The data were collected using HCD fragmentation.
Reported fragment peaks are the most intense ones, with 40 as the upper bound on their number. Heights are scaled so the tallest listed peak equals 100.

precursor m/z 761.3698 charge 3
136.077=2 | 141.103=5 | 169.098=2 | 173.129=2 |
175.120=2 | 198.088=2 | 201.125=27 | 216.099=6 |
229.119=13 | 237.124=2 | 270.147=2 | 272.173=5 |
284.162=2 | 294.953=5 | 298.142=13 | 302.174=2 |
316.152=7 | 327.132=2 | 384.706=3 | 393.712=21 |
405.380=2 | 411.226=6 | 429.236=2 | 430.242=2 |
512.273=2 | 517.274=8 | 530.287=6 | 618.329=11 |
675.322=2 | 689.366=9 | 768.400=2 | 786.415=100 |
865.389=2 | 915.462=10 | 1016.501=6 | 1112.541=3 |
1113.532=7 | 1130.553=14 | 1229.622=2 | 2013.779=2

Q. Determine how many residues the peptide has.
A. Residues: 22.

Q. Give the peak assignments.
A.
* 786.415 = y8
* 201.125 = a2
* 393.712 = y8²⁺
* 1130.553 = y11
* 229.119 = b2
* 298.142 = b3-H2O
* 618.329 = y6
* 915.462 = y9
* 689.366 = y7
* 517.274 = y5
* 316.152 = b3
* 1113.532 = y11-NH3
* 411.226 = b4-H2O
* 1016.501 = y10
* 530.287 = b5
* 216.099 = NT internal
* 272.173 = y2
* 141.103 = PA-CO internal
* 1112.541 = y11-H2O
* 384.706 = y8-H2O²⁺
* 512.273 = b5-H2O
* 768.400 = y8-H2O
* 1229.622 = y12
* 430.242 = y4
* 169.098 = PA internal
* 198.088 = NT-H2O internal
* 284.162 = SLT-H2O internal
* 302.174 = SLT internal
* 270.147 = PAT internal
* 136.077 = immonium Y
* 865.389 = b8
* 175.120 = y1
* 429.236 = b4

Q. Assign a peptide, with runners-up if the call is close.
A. DISLTYGDSTVNTEPATSSAPR
How sure: 0.99
Alternatives: nothing close

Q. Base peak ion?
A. m/z 786.415 corresponds to y8, i.e. the last 8 residues (PATSSAPR), charge 1+.

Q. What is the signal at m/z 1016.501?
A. m/z 1016.501 = y10; the last 10 residues (TEPATSSAPR), charge 1+.

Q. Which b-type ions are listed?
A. b2, b3, b4, b5 and b8.